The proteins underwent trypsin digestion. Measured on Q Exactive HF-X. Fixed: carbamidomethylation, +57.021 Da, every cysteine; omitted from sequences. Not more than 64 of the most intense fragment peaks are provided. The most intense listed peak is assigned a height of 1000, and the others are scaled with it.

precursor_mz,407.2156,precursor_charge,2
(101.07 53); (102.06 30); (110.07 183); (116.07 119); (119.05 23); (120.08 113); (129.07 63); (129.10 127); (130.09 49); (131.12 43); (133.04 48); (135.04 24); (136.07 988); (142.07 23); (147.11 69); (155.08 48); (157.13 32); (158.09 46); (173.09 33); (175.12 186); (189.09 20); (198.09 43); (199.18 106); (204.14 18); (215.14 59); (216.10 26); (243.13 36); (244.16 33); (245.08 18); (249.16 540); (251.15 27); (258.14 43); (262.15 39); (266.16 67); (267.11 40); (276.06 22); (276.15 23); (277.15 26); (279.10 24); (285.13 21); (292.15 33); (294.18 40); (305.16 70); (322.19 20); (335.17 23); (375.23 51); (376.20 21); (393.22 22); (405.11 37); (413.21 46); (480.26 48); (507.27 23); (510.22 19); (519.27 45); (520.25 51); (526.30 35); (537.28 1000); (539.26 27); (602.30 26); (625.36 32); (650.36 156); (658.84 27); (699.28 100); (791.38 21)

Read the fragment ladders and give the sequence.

With m/z 407.2156 and charge 2+, the precursor has a neutral mass of 812.417 Da.

Reading from the C-terminal end, the y series starts at water plus a proton (19.018):
y1 175.12: +156.10 = R
y2 322.19: +147.07 = F
y3 393.22: +71.03 = A
y4 480.26: +87.04 = S
y5 537.28: +57.02 = G
y6 650.36: +113.08 = L/I
Mass difference, last y ion to MH+: 163.06 = Y

The sequence assigned to this spectrum is YIGSAFR, and its computed mass is 812.418 Da. The steps do not tell L from I, so the letters chosen there are not shown by the ladders.

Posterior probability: 99%
Fragment matches: Imm-F = 120.08, Imm-Y = 136.07, y1-NH3 = 158.09, y1 = 175.12, GSA-H2O internal = 198.09, GSA internal = 216.10, a2 = 249.16, IGS internal = 258.14, b2 = 277.15, y2-NH3 = 305.16, y2 = 322.19, y3-NH3 = 376.20, y3 = 393.22, y4 = 480.26, y5-H2O = 519.27, y5-NH3 = 520.25, y5 = 537.28, y6 = 650.36